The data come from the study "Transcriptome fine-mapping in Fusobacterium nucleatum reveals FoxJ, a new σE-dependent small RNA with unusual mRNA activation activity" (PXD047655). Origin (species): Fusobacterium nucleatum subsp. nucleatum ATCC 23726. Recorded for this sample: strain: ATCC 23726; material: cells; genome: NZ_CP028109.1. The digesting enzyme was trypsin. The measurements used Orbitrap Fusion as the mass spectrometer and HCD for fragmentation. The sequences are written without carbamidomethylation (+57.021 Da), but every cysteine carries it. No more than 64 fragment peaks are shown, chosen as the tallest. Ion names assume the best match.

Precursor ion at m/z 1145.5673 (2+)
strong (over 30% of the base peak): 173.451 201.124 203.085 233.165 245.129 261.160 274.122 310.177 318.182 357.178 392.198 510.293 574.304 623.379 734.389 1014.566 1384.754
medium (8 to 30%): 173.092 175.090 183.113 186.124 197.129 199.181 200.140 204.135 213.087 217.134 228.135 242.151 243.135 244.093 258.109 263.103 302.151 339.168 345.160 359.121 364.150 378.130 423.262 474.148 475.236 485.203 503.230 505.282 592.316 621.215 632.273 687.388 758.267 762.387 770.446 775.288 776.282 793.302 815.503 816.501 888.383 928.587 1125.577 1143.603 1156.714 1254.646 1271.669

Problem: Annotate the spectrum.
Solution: {"173.09": "b2", "302.15": "b3-H2O", "310.18": "y2", "339.17": "int. NEL-H2O", "357.18": "int. NEL", "359.12": "int. DNE", "364.15": "int. TFD", "378.13": "int. FDD", "392.20": "int. PFF", "423.26": "y3", "474.15": "int. DDNE", "505.28": "int. PFFL", "510.29": "y4", "592.32": "int. PFFLS", "623.38": "y5", "770.45": "y6", "775.29": "b7-H2O", "776.28": "b7-NH3", "793.30": "b7", "888.38": "b8-H2O", "1014.57": "y8", "1143.60": "y9", "1254.65": "y10-NH3", "1271.67": "y10", "1384.75": "y11"}

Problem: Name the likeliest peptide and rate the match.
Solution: ATFDDNELIQEPFFLSLYK
P(correct): 99%

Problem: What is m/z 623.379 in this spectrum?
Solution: Identity of m/z 623.379: y5 - the last 5 residues (LSLYK), charge 1+.

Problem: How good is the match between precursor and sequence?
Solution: Expected m/z 1145.5675; deviation -0.2 ppm.

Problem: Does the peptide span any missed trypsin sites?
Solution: None present.

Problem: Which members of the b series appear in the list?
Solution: b2 and b7.